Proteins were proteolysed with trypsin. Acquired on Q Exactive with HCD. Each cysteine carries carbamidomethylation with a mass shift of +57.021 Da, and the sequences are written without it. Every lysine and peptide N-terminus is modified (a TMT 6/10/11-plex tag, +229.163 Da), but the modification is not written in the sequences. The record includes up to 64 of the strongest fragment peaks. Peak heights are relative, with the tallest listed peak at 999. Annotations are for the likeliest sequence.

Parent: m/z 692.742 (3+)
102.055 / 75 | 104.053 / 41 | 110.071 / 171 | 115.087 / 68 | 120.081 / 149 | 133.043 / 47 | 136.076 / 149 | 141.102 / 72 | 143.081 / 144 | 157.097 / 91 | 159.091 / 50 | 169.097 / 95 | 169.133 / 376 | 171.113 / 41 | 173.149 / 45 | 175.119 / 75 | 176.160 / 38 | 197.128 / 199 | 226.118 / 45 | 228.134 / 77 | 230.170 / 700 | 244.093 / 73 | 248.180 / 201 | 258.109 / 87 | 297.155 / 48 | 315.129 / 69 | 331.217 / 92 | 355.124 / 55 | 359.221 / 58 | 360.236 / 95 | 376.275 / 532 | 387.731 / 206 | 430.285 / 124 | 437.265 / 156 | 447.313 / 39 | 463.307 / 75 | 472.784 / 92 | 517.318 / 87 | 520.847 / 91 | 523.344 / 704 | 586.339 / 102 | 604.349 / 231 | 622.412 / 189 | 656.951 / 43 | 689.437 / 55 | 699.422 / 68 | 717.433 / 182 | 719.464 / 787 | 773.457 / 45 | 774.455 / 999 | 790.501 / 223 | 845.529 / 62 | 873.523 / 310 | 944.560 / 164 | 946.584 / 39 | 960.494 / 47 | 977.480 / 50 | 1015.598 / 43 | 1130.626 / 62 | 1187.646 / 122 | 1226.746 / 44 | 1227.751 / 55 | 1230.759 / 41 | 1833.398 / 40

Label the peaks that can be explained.
y1 +K (376.275); y2 +F (523.344); y3 +V (622.412); y4 +P (719.464); y4(2+) (360.236); y5 +A (790.501); y7 +GV (946.584); b1 +T (331.217); b2 +V (430.285); b3 +S (517.318); b4 +S (604.349); b5 +L (717.433); b6 +G (774.455); b7 +V (873.523); b8 +A (944.560); b9 +A (1015.598); b10 +D (1130.626); b11 +G (1187.646); b4-H2O (586.339); b5-H2O (699.422); a5 (689.437); a7 (845.529); AA-CO internal (115.087); AP-CO internal (141.102); AA internal (143.081); GV internal (157.097); AP internal (169.097); PV-CO internal (169.133); LG internal (171.113); PV internal (197.128); GVA internal (228.134); ADG internal (244.093); AAD internal (258.109); AADG internal (315.129); imm(F) (120.081); tag ion (230.170)

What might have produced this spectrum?
TVSSLGVAADGVAPVFK
Assignment confidence: secure
Other possibilities: -